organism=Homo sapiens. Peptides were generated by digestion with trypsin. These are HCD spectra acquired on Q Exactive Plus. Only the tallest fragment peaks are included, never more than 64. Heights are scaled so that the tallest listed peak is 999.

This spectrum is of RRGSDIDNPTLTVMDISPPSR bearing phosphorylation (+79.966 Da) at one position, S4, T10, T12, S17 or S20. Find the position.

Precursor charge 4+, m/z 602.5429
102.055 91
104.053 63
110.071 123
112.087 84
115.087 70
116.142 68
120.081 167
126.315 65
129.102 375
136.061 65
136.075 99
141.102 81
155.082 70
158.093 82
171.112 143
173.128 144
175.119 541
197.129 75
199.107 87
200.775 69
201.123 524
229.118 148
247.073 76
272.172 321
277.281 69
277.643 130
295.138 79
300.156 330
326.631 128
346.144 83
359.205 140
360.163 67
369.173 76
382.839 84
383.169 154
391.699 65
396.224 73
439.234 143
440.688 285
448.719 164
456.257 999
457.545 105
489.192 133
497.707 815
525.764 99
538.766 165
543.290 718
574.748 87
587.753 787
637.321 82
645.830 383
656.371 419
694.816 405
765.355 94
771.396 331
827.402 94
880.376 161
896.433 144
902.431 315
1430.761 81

The evidence from b7++ at 440.688, b8++ at 497.707 and b7 at 880.376 fits S4 and not T10. It is S4, and not T12, that fits b7++ at 440.688, b8++ at 497.707 and b7 at 880.376. b8++ at 497.707, y5 at 543.290 and y6 at 656.371 will fit S4 but will not fit S17. The site of modification is S4; the peptide is RRGS[Phospho]DIDNPTLTVMDISPPSR.

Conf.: 0.99
Fragment ions:
104.053 imm. M
112.087 imm. R-NH3
158.093 y1-NH3
171.112 internal-PT-CO
173.128 internal-TV-CO
175.119 y1
199.107 internal-PT
201.123 internal-TV
229.118 internal-DI
247.073 internal-MD
277.643 b5-H3PO4++
326.631 b5++
346.144 internal-VMD
359.205 y3
383.169 b6++
391.699 b7-H3PO4++
439.234 y4-NH3
440.688 b7++
448.719 b8-H3PO4++
456.257 y4
489.192 b8-NH3++
497.707 b8++
543.290 y5
587.753 b10-H2O++
656.371 y6
694.816 b12-H2O++
771.396 y7
827.402 b15-H3PO4++
880.376 b7
896.433 b8-H3PO4
902.431 y8